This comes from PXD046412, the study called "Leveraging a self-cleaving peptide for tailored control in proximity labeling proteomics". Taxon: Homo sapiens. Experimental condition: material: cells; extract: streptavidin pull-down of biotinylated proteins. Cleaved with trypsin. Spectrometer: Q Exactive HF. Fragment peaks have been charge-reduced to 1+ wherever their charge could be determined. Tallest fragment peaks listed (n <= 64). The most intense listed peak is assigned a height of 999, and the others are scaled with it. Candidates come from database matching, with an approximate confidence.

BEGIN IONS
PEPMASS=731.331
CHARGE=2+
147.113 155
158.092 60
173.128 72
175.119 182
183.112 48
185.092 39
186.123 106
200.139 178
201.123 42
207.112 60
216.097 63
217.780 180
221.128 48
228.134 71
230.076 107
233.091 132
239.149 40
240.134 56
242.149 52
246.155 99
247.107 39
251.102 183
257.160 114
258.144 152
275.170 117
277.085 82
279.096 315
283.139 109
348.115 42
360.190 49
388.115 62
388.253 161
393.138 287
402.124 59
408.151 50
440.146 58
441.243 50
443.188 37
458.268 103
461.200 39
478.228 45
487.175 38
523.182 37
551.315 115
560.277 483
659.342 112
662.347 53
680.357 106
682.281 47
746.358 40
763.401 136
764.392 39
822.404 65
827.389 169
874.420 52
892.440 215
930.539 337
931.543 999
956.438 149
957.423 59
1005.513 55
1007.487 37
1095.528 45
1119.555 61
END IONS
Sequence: YDNLEM(ox)EYLQK, 0.99
Explained intensity: 33% | Bond coverage: 9 of 10 | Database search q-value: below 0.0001 | Protein: Nuclear pore complex protein Nup133 (NUP133, Q8WUM0) | Position in protein: 832-842 | Organism: Homo sapiens | Observed mass: 1460.647 Da | Residues whose order the peaks leave open: Y1-D2
Interpreted peaks: {"y1": 147.113, "y2": 275.170, "y3": 388.253, "y4": 551.315, "y5": 680.357, "y6": 827.389, "y7": 956.438, "b2": 279.096, "b3": 393.138, "y2-18": 257.160, "y2-17": 258.144, "y5-18": 662.347, "y7-64": 892.440, "y8-64": 1005.513, "y9-64": 1119.555, "a2": 251.102, "int M(ox)EY": 440.146}